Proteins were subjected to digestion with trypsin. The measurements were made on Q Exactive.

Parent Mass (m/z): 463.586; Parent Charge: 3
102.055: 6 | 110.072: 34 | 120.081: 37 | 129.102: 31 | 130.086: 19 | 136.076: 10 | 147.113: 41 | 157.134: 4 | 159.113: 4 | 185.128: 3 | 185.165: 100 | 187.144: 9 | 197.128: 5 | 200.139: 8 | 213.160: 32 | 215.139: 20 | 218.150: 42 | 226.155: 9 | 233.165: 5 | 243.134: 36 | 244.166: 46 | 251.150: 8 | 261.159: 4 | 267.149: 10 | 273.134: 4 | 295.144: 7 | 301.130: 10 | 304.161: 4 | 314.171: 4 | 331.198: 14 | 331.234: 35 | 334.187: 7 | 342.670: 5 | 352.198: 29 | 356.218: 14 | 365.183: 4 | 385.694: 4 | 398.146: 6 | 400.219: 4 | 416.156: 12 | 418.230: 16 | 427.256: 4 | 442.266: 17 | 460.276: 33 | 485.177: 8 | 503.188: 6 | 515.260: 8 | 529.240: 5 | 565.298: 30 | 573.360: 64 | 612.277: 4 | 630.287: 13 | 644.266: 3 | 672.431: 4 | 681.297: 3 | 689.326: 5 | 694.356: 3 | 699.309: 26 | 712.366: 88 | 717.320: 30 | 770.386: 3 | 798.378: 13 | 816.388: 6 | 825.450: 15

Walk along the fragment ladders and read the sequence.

The precursor's neutral mass is 1387.736 Da, given m/z 463.586 and charge 3+.

Reading the y ions from the C-terminus, with water plus a proton (19.018) as the start:
y1 147.113: +128.095 = K
y2 218.150: +71.037 = A
y3 331.234: +113.084 = L/I
y4 460.276: +129.042 = E
y5 573.360: +113.084 = L/I
y6 672.431: +99.071 = V
The last y ion falls 716.31 short of MH+, which corresponds to a gap that this step does not resolve

From the N-terminus, the b series, with one proton (1.007) as its origin:
b2 215.139: +214.132 = a gap (could be L/I + T, in either order)
b3 352.198: +137.059 = H
b4 515.260: +163.062 = Y
b5 630.287: +115.027 = D
b6 717.320: +87.033 = S
b7 816.388: +99.068 = V

Reading, N- to C-terminus: [214.132 Da]HYDSVLELAK (unresolved stretches are given as masses). Mass does not tell L from I, so L stands for either.

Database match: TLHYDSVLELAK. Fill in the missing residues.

214.132 = TL (calculated 214.132)
Total: 1387.735 Da calculated, 1387.736 Da from the precursor.

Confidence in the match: high
Ion assignments: immonium E at 102.06, immonium H at 110.07, y1-H2O at 129.10, y1-NH3 at 130.09, immonium Y at 136.08, y1 at 147.11, internal LA-CO at 157.13, internal LA at 185.13, a2 at 187.14, b2-H2O at 197.13, y2-H2O at 200.14, b2 at 215.14, y2 at 218.15, internal LE at 243.13, internal LH at 251.15, internal HY-CO at 273.13, internal HY at 301.13, internal ELA at 314.17, y3 at 331.23, b3-H2O at 334.19, b3 at 352.20, internal LEL at 356.22, internal HYD at 416.16, internal LELA at 427.26, y4-H2O at 442.27, y4 at 460.28, internal HYDS at 503.19, b4 at 515.26, internal LHYD at 529.24, y5 at 573.36, b5-H2O at 612.28, b5 at 630.29, y6 at 672.43, a6 at 689.33, b6-H2O at 699.31, b6 at 717.32, b7-H2O at 798.38, b7 at 816.39
Another precursor seems to contribute: VLFFSSPK (2+), giving b2 at 213.16, y2 at 244.17, y3 at 331.20, y4 at 418.23, y5 at 565.30, y6 at 712.37, y7 at 825.45